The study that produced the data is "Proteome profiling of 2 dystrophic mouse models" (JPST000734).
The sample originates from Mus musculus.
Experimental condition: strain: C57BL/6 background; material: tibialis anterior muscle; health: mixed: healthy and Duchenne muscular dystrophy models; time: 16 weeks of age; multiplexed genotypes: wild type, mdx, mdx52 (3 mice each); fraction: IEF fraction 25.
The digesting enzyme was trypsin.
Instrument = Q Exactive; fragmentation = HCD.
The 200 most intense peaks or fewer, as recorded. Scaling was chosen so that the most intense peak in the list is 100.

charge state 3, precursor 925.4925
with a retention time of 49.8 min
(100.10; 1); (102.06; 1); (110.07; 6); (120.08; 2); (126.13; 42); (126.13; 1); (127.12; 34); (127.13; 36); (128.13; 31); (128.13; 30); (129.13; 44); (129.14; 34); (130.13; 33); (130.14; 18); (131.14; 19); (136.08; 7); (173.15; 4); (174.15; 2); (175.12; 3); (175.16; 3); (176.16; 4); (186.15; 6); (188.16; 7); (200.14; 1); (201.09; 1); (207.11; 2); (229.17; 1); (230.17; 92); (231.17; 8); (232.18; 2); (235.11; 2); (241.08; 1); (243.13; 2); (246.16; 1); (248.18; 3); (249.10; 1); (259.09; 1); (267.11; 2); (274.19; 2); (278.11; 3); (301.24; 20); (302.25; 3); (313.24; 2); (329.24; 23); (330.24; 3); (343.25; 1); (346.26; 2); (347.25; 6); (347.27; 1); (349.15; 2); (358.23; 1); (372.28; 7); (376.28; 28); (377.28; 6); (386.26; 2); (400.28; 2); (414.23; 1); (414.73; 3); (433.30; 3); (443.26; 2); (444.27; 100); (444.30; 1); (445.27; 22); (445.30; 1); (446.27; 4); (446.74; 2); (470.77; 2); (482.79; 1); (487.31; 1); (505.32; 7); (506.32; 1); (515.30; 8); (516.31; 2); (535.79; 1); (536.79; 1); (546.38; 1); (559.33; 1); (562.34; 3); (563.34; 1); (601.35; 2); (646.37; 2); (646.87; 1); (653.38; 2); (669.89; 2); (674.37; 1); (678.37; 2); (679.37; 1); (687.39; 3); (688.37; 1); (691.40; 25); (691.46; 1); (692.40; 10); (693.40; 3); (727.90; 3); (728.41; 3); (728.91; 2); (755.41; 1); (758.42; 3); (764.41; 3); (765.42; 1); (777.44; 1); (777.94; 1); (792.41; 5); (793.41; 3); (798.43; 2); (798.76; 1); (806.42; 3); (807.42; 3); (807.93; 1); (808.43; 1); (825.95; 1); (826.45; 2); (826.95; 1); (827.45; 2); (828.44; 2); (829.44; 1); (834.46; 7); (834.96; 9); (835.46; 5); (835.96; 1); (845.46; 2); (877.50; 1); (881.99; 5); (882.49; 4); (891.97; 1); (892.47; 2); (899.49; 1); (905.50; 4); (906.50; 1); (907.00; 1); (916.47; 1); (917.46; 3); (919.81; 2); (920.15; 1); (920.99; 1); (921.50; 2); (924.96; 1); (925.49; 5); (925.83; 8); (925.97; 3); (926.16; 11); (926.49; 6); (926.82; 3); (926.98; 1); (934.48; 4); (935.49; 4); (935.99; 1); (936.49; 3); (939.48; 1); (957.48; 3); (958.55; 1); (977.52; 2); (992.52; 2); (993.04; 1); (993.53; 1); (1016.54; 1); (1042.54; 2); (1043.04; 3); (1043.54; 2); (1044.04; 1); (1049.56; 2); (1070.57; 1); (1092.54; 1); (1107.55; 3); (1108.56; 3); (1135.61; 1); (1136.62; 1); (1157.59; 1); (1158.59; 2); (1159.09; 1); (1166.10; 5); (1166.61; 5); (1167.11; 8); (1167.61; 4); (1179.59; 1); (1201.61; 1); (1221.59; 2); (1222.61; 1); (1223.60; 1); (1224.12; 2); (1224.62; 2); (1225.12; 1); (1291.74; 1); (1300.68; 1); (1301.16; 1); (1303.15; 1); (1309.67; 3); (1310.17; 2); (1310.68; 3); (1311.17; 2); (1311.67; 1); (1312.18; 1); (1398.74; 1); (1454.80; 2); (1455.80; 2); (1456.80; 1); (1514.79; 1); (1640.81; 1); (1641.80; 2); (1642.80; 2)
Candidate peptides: {"[+229.1629]-VN[+0.9840]AYNLSDNVYK[+229.1629]QDWEK[+229.1629]": "confident"}
PTMs: a TMT 6/10/11-plex tag on the N-terminus, deamidation on N2, a TMT 6/10/11-plex tag on K12 and a TMT 6/10/11-plex tag on K17
Formula: C117[13C]12H195N26[15N]3O38
Calculated monoisotopic mass: 2773.4531 Da
Share of listed intensity explained: 82%
Backbone bonds with an ion: 16 of 16
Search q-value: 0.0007
Stretches of unproven order: none
Peak annotations:
b2	444.27
intact tag	230.17
reporter	129.13
reporter	126.13
reporter	127.13
reporter	129.14
reporter	127.12
reporter	130.13
reporter	128.13
reporter	128.13
y1	376.28
y3	691.40
b1	329.24
b2+i	445.27
a1	301.24
reporter	131.14
reporter	130.14
precursor(3+)+2i	926.16
y3+i	692.40
y9(2+)+i	834.96
intact tag+i	231.17
precursor(3+)+i	925.83
y15(2+)+2i	1167.11
b3	515.30
y9(2+)	834.46
y2	505.32
imm Y	136.08
precursor(3+)+3i	926.49
y1+i	377.28
y15(2+)+i	1166.61
y15(2+)	1166.10
b5	792.41
precursor(3+)	925.49
y9(2+)+2i	835.46
y5	934.48
b6	905.50
y15(2+)+3i	1167.61
b2+2i	446.27
y5+i	935.49
y4	806.42
y7(2+)	727.90
b1+i	330.24
y5-NH3	917.46
y4+i	807.42
a1+i	302.25
y7(2+)+i	728.41
a5	764.41
b14(2+)+i	1043.04
b8	1107.55
int(YN)	278.11
y5+2i	936.49
b8+i	1108.56
b5+i	793.41
y3+2i	693.40
b7	992.52
int(K[+229.1629]QD)	601.35
y7+i	1455.80
b14(2+)	1042.54
b4	678.37
int(AYN)	349.15
b12(2+)+i	921.50
b9	1221.59
y6(2+)	646.37
y7	1454.80
int(AY-CO)	207.11
b14(2+)+2i	1043.54
int(AY)	235.11
b3+i	516.31
precursor-NH3(3+)	919.81
intact tag+2i	232.18
y7(2+)+2i	728.91
y6	1291.74
y5-H2O	916.47
y4+2i	808.43
y2+i	506.32
y7+2i	1456.80
y9(2+)+3i	835.96
a3	487.31
imm E	102.06
y6(2+)+i	646.87
y15-NH3(2+)	1157.59
b12(2+)	920.99
a5+i	765.42
precursor-NH3(3+)+i	920.15
y10(2+)	891.97
b6+i	906.50
b4+i	679.37
y9-NH3(2+)	825.95
reporter	126.13
b14(2+)+3i	1044.04
y8(2+)+i	777.94
y3-NH3	674.37
y8(2+)	777.44
a6	877.50
b7+i	993.53